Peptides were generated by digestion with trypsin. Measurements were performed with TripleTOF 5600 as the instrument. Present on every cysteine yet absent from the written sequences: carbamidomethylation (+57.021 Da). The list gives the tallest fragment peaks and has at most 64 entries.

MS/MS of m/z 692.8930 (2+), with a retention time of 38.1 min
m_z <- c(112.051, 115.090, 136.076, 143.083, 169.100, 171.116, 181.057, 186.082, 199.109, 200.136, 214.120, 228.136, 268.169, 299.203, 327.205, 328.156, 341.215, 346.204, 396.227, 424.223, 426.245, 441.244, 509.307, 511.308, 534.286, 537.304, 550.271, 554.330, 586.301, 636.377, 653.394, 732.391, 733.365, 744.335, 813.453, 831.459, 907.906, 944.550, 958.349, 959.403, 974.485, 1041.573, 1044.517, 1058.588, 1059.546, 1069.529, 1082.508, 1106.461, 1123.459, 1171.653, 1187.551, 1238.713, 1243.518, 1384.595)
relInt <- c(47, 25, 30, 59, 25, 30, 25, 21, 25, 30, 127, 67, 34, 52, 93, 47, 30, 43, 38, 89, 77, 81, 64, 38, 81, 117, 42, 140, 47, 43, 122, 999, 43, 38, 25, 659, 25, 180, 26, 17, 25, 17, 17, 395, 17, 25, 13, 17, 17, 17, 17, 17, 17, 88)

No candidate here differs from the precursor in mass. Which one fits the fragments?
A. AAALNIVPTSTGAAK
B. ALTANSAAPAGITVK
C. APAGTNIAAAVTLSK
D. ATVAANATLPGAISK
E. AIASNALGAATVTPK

A, AAALNIVPTSTGAAK. Matched b and y ions: 13 for A, 0 for B, 1 for C, 1 for D and 0 for E.

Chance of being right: 99%
Ions assigned: 346.20 [y4], 534.29 [y6], 732.39 [y8], 831.46 [y9], 944.55 [y10], 1058.59 [y11], 1171.65 [y12], 143.08 [b2], 214.12 [b3], 327.21 [b4], 441.24 [b5], 554.33 [b6], 653.39 [b7], 813.45 [y9-H2O], 1041.57 [y11-NH3], 424.22 [b5-NH3], 537.30 [b6-NH3], 636.38 [b7-NH3], 199.11 [PT internal], 228.14 [LN internal]